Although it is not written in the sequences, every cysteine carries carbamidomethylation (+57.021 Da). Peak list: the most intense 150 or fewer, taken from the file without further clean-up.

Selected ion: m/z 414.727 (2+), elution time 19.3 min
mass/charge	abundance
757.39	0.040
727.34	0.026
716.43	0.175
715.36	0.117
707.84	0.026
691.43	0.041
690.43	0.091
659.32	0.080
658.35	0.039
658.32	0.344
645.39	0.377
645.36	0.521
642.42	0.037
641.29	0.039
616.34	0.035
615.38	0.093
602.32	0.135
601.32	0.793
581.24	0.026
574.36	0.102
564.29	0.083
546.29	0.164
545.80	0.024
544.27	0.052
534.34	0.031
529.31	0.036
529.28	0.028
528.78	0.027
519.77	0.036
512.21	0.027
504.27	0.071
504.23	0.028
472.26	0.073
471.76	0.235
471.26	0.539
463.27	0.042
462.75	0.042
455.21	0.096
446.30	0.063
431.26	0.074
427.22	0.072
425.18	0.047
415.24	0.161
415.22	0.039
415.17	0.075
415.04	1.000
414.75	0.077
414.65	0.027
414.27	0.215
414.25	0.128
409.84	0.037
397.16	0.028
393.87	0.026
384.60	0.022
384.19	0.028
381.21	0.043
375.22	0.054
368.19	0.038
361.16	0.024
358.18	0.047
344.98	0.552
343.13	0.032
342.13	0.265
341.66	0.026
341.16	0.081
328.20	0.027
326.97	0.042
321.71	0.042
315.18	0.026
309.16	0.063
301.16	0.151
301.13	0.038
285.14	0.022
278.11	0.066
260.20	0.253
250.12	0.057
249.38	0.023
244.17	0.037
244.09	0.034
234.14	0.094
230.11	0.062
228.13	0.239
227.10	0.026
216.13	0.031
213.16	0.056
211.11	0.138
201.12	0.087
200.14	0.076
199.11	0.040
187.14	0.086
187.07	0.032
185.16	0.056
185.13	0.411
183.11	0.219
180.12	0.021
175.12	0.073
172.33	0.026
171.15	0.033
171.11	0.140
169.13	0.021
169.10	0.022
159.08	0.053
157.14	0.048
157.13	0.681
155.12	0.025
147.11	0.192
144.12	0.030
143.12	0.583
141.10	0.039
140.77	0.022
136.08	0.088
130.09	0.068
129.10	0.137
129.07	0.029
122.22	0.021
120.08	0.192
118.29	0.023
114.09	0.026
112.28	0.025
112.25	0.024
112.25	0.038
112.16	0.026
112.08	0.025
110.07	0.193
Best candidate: LNPEDIK (prob. 99%)
Molecular formula: C36H61N9O13
Calculated monoisotopic mass: 827.4389 Da
Share of listed intensity explained: 21%
Protein match: ATP-citrate synthase (ACLY, P53396)
Protein positions: 160-166
Precursor neutral mass: 827.439 Da
Assigned peaks: y1-18 = 129.10; y1-17 = 130.09; y1 = 147.11; a2 = 200.14; b2-17 = 211.11; b2 = 228.13; y2 = 260.20; y5^2+ = 301.16; internal PED = 342.13; internal PED isotope = 343.13; y6^2+ = 358.18; y3 = 375.22; internal PEDI = 455.21; y4 = 504.27; y5 = 601.32; y5 isotope = 602.32; y6 = 715.36
Likely also present: AVNYFSK, charge 2, m/z 414.72; its peaks: b2 = 171.11; y2 = 234.14; y3 = 381.21; y4 = 544.27; y5 = 658.32; y6 = 757.39

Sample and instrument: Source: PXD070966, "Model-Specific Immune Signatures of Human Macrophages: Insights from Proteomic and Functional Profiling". Sample: Homo sapiens. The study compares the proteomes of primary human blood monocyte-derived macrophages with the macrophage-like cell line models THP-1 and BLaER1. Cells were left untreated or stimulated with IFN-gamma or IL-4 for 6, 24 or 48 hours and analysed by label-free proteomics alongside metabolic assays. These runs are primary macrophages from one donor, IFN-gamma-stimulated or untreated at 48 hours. Experimental condition: material: PBMC-derived macrophages; treatment: untreated; time: 48 h; medium: RPMI-1640 with 5% human serum and M-CSF. The sample was digested using trypsin. Measured on Orbitrap Exploris 480 (HCD).